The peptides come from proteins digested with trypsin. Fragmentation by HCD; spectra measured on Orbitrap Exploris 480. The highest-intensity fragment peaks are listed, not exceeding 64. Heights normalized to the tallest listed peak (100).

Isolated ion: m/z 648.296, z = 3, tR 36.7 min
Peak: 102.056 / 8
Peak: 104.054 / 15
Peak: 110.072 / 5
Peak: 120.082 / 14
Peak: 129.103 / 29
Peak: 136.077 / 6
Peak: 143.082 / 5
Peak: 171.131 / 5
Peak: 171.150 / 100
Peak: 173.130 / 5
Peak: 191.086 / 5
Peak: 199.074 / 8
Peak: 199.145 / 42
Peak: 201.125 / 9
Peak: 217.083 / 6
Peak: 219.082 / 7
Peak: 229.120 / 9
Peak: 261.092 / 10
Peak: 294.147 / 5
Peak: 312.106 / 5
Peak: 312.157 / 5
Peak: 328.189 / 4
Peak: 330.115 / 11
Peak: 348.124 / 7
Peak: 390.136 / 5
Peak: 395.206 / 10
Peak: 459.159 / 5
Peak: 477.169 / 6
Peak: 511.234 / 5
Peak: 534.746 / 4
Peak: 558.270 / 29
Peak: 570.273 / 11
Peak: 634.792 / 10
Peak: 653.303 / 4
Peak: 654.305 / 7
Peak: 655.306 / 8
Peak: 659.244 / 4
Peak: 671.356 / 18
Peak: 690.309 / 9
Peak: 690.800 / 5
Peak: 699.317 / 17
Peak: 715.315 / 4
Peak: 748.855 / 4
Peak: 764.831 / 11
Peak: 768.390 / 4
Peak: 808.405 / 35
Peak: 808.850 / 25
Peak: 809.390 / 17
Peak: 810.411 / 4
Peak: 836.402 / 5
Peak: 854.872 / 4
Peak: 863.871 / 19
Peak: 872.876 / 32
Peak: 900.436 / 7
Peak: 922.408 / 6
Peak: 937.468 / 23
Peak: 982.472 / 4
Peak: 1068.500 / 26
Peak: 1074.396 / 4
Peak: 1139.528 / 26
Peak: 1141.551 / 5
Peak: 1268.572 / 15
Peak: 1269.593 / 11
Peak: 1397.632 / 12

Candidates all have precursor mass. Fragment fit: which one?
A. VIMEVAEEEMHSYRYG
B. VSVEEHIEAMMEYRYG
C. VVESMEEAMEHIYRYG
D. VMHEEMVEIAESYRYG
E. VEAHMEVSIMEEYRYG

C.

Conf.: 0.99
Interpreted peaks:
395.206 y3+
558.270 y4+
671.356 y5+
808.405 y6+
937.468 y7+
1068.500 y8+
534.746 y8++
1139.528 y9+
570.273 y9++
1268.572 y10+
634.792 y10++
1397.632 y11+
699.317 y11++
764.831 y12++
872.876 y14++
922.408 y15++
199.145 b2+
328.189 b3+
690.309 y11-H2O++
690.800 y11-NH3++
863.871 y14-H2O++
171.150 a2+
191.086 internal SM-CO
199.074 internal ES-H2O
201.125 internal VE-CO
217.083 internal ES
219.082 internal SM
229.120 internal VE
261.092 internal ME
330.115 internal ESM-H2O
348.124 internal ESM
390.136 internal MEE
477.169 internal ESME
511.234 internal MEHI
102.056 imm. E
104.054 imm. M
110.072 imm. H
136.077 imm. Y